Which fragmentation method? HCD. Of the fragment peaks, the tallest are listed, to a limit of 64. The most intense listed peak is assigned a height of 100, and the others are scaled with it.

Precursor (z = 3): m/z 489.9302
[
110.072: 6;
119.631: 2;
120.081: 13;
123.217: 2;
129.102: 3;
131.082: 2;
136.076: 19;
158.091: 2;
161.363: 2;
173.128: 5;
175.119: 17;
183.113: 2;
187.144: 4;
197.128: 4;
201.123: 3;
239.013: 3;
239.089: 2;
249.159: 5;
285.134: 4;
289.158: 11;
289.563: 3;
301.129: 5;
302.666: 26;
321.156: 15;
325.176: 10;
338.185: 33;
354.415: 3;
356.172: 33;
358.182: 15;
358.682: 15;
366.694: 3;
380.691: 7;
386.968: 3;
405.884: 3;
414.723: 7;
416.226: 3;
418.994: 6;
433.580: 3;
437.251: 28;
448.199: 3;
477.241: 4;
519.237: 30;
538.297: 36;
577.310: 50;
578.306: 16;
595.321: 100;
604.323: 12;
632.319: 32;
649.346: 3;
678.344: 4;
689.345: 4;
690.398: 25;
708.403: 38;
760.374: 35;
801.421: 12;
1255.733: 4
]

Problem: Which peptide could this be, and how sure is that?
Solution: AFHYIQLGTVYR
Estimated probability: 0.99

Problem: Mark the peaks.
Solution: 595.321 (y(5)), 577.310 (y(5)-H2O), 708.403 (y(6)), 538.297 (y(4)), 760.374 (b(6)), 338.185 (y(2)), 356.172 (b(3)), 632.319 (b(5)), 519.237 (b(4)), 437.251 (y(3)), 690.398 (y(6)-H2O), 136.076 (Y immonium), 175.119 (y(1)), 321.156 (y(2)-NH3), 120.081 (F immonium), 604.323 (a(5)), 289.158 (y(5)-H2O 2+), 380.691 (b(6) 2+), 110.072 (H immonium), 301.129 (internal-HY), 173.128 (internal-TV-CO), 285.134 (internal-FH), 448.199 (internal-FHY), 201.123 (internal-TV), 183.113 (internal-TV-H2O), 158.091 (y(1)-NH3)

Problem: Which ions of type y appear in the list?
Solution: y1, y2, y3, y4, y5 and y6.